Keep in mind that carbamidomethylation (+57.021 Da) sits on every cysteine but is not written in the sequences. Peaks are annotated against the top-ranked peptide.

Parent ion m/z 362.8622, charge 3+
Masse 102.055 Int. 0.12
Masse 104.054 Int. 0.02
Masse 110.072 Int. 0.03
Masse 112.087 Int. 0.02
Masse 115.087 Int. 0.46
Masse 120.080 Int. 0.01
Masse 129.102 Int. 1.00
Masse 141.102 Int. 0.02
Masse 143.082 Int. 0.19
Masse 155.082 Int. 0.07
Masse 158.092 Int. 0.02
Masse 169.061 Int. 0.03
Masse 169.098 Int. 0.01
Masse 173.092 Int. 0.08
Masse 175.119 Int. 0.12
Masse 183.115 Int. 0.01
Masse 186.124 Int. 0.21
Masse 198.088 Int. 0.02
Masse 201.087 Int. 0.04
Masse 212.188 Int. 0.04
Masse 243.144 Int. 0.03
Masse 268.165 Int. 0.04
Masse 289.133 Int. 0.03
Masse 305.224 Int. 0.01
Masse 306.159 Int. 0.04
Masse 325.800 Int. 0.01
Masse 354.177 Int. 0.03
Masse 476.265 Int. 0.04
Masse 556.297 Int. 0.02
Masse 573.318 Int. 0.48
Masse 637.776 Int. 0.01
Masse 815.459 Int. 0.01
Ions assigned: {"y(1)": 175.12, "y(2)": 306.16, "y(4)": 476.27, "y(5)": 573.32, "y(8)": 815.46, "b(2)": 143.08, "y(1)-NH3": 158.09, "y(2)-NH3": 289.13, "y(5)-NH3": 556.30, "a(2)": 115.09, "int. PG": 155.08, "int. AE-CO": 173.09, "int. GK": 186.12, "int. AE": 201.09, "int. GGK": 243.14, "int. PGI": 268.17, "immonium E": 102.06, "immonium M": 104.05, "immonium R-NH3": 112.09}
Leading candidate: AAEGGKPGIMR, probability 0.99
Mods: none | Calculated monoisotopic mass: 1085.5652 Da | Explained intensity: 62%

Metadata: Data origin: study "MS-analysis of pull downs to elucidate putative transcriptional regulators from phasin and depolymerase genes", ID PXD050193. The sample was taken from Cupriavidus necator H16. The proteins were cleaved with trypsin. Instrument for these spectra: Q Exactive HF. Fragment m/z values are singly charged equivalents where a charge could be assigned, and as recorded otherwise.